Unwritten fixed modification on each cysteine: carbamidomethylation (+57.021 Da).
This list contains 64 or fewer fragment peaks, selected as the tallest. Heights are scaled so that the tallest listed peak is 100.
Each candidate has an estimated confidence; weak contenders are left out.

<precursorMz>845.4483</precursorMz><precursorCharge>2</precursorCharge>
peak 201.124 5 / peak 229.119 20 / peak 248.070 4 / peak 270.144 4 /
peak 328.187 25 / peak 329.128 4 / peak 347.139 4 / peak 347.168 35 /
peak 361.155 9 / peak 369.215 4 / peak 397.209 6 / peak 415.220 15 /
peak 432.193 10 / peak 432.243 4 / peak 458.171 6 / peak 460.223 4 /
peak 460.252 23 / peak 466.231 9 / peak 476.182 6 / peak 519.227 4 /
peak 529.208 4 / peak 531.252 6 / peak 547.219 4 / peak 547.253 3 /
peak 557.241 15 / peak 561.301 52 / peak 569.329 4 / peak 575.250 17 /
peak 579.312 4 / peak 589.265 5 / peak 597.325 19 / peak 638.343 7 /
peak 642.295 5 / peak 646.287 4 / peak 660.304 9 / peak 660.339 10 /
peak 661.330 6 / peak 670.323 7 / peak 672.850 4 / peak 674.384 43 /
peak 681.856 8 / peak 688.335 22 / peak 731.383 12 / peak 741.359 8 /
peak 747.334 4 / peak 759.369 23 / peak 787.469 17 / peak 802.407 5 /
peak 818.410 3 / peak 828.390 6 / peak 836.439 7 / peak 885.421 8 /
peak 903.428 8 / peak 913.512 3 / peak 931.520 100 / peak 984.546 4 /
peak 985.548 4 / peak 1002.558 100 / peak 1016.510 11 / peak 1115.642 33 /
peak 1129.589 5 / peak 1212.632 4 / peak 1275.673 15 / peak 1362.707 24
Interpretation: DLVSCLASGLLTIGDR (confidence 0.99)
Molecular formula: C71H124N20O25S
Mass error: +3.1 ppm
Bond coverage: 11 of 15
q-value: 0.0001
Precursor neutral mass: 1688.882 Da
Peaks accounted for:
201.124 → a2
229.119 → b2
248.070 → int SC
328.187 → b3
329.128 → int VSC-H2O
347.139 → int VSC
347.168 → y3
361.155 → int SCL
397.209 → b4-H2O
415.220 → b4
432.193 → int SCLA
460.223 → int LVSC
460.252 → y4
547.253 → a5
557.241 → b5-H2O
561.301 → y5
575.250 → b5
638.343 → y12(2+)
660.339 → a6
670.323 → b6-H2O
672.850 → y13-H2O(2+)
674.384 → y6
681.856 → y13(2+)
688.335 → b6
741.359 → b7-H2O
759.369 → b7
787.469 → y7
828.390 → b8-H2O
836.439 → prec-H2O(2+)
885.421 → b9-H2O
903.428 → b9
913.512 → y9-H2O
931.520 → y9
984.546 → y10-H2O
985.548 → y10-H2O+i
1002.558 → y10
1016.510 → b10
1115.642 → y11
1129.589 → b11
1212.632 → b12-H2O
1275.673 → y12
1362.707 → y13

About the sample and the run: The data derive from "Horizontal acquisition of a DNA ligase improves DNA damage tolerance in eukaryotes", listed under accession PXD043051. organism=Adineta vaga. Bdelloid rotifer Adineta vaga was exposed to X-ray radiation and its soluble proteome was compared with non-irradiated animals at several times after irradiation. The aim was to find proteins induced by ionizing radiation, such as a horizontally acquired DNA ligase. Recorded for this sample: material: whole animal soluble protein extract. Peptides were produced with trypsin as the protease. Note that the instrument was timsTOF Pro.